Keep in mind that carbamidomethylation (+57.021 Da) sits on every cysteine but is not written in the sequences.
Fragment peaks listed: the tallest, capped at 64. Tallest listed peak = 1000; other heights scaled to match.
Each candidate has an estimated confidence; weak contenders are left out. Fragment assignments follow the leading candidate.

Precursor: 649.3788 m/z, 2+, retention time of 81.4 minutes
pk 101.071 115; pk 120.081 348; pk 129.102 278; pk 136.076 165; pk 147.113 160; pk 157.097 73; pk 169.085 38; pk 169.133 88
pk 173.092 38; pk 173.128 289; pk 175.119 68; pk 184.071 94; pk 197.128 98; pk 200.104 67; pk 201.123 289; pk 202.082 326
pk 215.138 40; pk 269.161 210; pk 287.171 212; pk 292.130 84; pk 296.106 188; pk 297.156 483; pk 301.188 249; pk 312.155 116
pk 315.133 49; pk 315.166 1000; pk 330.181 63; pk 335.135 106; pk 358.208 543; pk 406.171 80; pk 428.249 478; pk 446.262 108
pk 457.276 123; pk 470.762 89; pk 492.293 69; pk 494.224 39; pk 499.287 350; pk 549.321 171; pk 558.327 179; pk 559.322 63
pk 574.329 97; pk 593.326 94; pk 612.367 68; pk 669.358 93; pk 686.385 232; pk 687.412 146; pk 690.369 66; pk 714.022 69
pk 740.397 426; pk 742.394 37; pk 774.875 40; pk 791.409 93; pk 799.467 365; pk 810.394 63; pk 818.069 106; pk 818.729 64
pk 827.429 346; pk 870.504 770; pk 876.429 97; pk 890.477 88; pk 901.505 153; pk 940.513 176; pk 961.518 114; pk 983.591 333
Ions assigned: 101.07 [immonium Q], 129.10 [y1-H2O], 147.11 [y1], 157.10 [int(VG)], 173.13 [int(TV-CO)], 184.07 [b2-H2O], 197.13 [int(TL-H2O)], 201.12 [int(TV)], 202.08 [b2], 215.14 [int(TL)], 287.17 [a3], 297.16 [b3-H2O], 301.19 [y3], 315.17 [b3], 358.21 [y4], 428.25 [b4], 457.28 [y5], 492.29 [y10^2+], 499.29 [b5], 558.33 [y6], 612.37 [b6], 669.36 [y7-NH3], 686.39 [y7], 799.47 [y8], 870.50 [y9], 983.59 [y10]
Peptide call: [Carbamyl]-GTLIAIQTVGPGK, probability 99%
Modifications: carbamylation on the N-terminus; Order taken from the database: G1-T2, P11-G12

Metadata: This sample is of Homo sapiens origin. Protein digestion was performed with trypsin. The fragmentation method was HCD.